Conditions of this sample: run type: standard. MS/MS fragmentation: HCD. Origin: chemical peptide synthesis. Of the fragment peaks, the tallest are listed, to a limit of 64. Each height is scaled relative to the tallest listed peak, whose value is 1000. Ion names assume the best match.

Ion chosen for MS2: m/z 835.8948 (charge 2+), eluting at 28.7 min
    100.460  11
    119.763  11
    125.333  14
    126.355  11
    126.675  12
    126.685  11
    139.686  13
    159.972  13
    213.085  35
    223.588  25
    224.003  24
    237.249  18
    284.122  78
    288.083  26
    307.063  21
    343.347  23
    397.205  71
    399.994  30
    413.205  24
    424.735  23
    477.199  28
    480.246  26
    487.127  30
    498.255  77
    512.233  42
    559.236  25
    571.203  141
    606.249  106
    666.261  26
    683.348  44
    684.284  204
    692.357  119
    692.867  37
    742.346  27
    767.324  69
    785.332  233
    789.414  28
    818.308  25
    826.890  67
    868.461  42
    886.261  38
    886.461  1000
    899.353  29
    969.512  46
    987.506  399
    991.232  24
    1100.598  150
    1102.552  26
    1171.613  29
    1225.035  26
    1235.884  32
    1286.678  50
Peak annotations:
  213.085 internal DP
  284.122 internal PDA
  288.083 b3
  498.255 internal PDALT
  571.203 b6
  666.261 b7-H2O
  683.348 y15-H2O++
  684.284 b7
  692.357 y8
  767.324 b8-H2O
  785.332 b8
  789.414 y9
  826.890 prec-H2O++
  868.461 y10-H2O
  886.461 y10
  969.512 y11-H2O
  987.506 y11
  1100.598 y12
  1171.613 y13
  1286.678 y14
Call: DGDPDALTPPSAASASAK (fairly high)
Mods: none | Theoretical neutral mass: 1669.7795 Da | Explained intensity: 77% | Bond coverage: 8 of 17